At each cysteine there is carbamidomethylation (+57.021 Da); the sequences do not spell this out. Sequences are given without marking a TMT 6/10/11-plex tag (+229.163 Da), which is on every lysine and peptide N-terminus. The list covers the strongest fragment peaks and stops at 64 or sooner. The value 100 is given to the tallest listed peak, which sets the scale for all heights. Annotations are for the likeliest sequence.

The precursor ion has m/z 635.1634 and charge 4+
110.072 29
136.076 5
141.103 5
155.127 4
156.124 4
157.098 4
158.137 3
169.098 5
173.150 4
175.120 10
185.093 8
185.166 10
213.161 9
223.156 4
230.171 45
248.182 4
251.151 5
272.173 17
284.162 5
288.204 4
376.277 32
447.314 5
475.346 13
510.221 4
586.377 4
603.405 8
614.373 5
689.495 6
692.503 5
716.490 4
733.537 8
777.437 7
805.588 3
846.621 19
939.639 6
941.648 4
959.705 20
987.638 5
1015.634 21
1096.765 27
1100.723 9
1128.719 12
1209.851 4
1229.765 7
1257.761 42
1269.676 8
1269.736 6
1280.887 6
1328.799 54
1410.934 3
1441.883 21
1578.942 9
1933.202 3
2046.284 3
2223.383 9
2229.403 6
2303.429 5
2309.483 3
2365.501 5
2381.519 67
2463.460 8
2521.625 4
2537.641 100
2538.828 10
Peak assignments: 376.277 = y1, 733.537 = y2, 846.621 = y3, 959.705 = y4, 1096.765 = y5, 1209.851 = y6, 1280.887 = y7, 1015.634 = b6, 1128.719 = b7, 1257.761 = b8, 1328.799 = b9, 1441.883 = b10, 1578.942 = b11, 987.638 = a6, 1100.723 = a7, 1229.765 = a8, 2537.641 = prec, 110.072 = imm(H), 230.171 = intact tag
Assignment: LKGSGNLEAIHIIKK, probability 99%
Modified residues: only the fixed ones; Theoretical neutral mass: 2536.6240 Da; Bond coverage: 9 of 14; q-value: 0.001; Stretches of unproven order: L1-N6

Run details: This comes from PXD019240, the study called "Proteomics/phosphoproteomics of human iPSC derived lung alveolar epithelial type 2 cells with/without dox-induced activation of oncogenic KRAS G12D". The biological source of the sample is Homo sapiens. Sample conditions: strain: iPSC line with NKX2-1 GFP and SFTPC tdTomato reporters; material: iPSC-derived alveolar epithelial type 2 cells; genotype: doxycycline-inducible KRAS G12D in AAVS1; extract: whole proteome; tmt mix: doxycycline vs vehicle. Digestion protease: trypsin. Instrument of acquisition: Q Exactive HF-X. Fragment m/z values are singly charged equivalents where a charge could be assigned, and as recorded otherwise.